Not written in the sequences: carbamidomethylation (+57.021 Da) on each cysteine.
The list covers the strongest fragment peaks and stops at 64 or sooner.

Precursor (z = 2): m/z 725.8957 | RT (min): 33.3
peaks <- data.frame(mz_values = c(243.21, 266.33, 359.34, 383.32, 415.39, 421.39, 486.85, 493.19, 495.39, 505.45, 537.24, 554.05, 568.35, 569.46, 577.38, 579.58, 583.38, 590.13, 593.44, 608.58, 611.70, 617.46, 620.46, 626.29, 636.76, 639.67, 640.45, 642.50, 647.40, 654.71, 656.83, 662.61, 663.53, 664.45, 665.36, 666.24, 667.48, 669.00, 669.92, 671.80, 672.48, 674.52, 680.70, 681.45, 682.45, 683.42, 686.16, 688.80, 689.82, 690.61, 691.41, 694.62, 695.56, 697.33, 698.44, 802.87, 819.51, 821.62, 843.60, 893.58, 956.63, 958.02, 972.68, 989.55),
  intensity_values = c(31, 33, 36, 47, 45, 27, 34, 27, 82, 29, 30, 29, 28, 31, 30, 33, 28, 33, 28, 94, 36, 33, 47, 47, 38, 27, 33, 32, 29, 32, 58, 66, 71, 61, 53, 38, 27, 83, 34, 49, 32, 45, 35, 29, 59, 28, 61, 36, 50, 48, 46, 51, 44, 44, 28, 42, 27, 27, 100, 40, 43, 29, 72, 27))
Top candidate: LSDYDK(+6)DLTQLK(+6)
Probability: 0.98
Modifications: a heavy SILAC label on K6 and a heavy SILAC label on K12
Elemental formula: C51[13C]12H103N15O23
Calculated mass: 1449.7754 Da
Mass error: +1.0 ppm
Matched intensity: 18%
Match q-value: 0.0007
Protein: Homoserine dehydrogenase (HOM6, P31116)
Protein positions: 264-275
Taxon: Saccharomyces cerevisiae
Stretches of unproven order: L1-Y4, D5-D7, T9-Q10, L11-K12
Ions assigned: 266.33 -> y2, 495.39 -> y4, 577.38 -> b5-NH3, 593.44 -> b10(2+), 608.58 -> y5, 843.60 -> b7, 956.63 -> b8, 972.68 -> y8

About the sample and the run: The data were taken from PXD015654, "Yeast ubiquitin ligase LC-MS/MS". The specimen is from Saccharomyces cerevisiae. Experimental condition: material: cells; medium: synthetic complete medium (SILAC light/heavy); time: early logarithmic phase. Digestion of the proteins employed trypsin. MS/MS on LTQ Orbitrap Velos, fragmentation by CID. MS2 resolution: low (0.5 m/z tolerance).